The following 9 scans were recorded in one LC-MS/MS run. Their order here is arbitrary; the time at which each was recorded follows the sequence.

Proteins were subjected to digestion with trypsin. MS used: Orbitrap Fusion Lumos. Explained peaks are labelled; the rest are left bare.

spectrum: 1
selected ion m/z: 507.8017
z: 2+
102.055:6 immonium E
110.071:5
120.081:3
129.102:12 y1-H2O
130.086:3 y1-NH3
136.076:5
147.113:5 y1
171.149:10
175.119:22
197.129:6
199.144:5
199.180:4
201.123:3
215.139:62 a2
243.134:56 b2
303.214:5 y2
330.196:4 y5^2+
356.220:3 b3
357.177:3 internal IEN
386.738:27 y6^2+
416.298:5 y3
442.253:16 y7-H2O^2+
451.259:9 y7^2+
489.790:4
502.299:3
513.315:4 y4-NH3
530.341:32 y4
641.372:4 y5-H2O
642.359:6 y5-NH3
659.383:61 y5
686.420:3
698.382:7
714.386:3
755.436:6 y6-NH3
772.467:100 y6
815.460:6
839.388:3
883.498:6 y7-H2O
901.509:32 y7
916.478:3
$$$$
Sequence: IEIENLRK (99%)
Eluted at 27.6 min

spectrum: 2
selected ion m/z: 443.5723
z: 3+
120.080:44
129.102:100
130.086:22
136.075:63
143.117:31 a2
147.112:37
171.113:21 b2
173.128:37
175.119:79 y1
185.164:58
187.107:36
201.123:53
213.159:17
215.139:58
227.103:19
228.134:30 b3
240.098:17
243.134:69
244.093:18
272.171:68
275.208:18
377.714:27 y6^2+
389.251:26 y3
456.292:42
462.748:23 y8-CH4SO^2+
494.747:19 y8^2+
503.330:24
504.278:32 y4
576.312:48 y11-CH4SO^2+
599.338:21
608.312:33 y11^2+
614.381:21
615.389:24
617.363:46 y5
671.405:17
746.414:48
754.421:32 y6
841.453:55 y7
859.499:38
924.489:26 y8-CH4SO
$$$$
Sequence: LGGLM[Oxidation]SHIDTIR (99%)
Eluted at 32.8 min

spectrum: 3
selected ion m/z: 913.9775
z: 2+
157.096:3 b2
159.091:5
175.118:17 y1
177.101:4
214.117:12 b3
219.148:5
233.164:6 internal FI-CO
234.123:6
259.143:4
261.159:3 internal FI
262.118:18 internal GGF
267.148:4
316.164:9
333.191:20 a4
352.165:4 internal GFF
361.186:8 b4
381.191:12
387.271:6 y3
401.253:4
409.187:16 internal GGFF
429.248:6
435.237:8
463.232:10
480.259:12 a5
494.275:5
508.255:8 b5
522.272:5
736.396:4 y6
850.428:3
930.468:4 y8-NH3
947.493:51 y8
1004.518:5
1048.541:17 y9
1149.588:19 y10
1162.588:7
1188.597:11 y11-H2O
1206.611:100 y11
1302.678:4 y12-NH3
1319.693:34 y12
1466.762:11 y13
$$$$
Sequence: VGGFFIGTTPNGYELVR (99%)
Eluted at 57.0 min

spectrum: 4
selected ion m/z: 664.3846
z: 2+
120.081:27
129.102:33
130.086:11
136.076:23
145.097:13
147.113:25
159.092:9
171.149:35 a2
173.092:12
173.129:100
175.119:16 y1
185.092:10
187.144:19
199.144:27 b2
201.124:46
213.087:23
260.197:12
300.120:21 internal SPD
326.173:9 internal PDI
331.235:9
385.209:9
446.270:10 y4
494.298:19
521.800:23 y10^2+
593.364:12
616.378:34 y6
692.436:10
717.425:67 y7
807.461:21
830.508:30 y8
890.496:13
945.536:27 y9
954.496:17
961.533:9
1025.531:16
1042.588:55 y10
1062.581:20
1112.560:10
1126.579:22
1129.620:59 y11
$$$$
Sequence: VVSPDITGLALSR (99%)
Probable co-eluting peptide: TVTAM[Oxidation]DVVYALK/2 at m/z 663.85, with y1 147.113, b2 201.124, y2 260.197, y3 331.235, y4 494.298, y5 593.364, y6 692.436, y7 807.461, y8 954.496, y9 1025.531, y10 1126.579
Eluted at 48.0 min

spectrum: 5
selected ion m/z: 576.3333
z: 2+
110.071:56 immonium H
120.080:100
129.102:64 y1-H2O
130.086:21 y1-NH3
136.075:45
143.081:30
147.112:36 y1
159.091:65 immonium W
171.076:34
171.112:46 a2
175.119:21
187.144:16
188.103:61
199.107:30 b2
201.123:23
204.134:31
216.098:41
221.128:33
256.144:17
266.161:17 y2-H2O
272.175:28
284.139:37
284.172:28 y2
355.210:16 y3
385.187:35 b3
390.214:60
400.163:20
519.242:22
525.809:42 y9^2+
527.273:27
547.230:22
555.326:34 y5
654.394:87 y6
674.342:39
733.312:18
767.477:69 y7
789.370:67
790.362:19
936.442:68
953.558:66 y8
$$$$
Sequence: TPWIVSLAHK (99%)
Eluted at 41.1 min

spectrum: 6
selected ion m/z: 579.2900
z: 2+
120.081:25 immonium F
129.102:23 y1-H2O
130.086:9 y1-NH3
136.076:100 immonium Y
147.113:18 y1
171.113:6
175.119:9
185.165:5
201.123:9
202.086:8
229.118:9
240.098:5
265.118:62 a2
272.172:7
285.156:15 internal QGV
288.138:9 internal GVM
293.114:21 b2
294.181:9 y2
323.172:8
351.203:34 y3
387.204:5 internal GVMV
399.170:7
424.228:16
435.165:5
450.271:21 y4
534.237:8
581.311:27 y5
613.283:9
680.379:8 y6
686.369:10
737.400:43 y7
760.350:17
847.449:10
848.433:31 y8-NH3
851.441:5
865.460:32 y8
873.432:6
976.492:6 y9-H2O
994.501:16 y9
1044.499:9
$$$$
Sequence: YEQGVMVGFK (99%)
Eluted at 38.3 min

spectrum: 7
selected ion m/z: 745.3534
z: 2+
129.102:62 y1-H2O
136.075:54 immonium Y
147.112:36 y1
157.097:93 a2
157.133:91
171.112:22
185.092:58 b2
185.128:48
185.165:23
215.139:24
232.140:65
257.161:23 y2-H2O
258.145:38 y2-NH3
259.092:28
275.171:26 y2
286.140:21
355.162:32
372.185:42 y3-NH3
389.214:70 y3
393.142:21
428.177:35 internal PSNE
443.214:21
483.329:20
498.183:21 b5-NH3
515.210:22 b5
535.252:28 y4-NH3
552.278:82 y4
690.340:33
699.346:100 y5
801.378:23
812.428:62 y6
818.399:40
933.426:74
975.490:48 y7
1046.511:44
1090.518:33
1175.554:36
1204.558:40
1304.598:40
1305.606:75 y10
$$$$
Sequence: SPSNEYLFYNQK (99%)
Eluted at 40.0 min

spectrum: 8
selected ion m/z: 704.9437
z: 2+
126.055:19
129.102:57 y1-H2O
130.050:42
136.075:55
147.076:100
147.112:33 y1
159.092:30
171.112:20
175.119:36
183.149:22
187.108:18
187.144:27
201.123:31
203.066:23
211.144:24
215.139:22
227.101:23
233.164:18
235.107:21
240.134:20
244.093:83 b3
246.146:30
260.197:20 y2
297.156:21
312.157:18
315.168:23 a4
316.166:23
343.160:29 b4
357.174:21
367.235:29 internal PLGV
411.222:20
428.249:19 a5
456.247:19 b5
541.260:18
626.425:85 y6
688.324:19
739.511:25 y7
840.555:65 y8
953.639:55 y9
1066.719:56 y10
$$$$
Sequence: GDAVLITLPLGVLK (99%)
Eluted at 65.5 min

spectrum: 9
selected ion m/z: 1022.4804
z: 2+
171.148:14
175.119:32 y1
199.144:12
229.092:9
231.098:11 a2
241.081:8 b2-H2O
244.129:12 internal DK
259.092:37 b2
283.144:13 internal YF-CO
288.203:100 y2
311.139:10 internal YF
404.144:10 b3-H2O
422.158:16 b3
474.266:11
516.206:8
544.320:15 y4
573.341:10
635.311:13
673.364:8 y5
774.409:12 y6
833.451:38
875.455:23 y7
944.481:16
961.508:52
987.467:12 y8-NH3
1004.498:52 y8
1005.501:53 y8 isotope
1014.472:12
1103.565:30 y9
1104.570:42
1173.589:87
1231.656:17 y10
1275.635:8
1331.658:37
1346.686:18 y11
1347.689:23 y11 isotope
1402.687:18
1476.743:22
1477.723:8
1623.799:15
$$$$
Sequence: EEYFEDKVETTEQQIR (99%)
Eluted at 40.3 min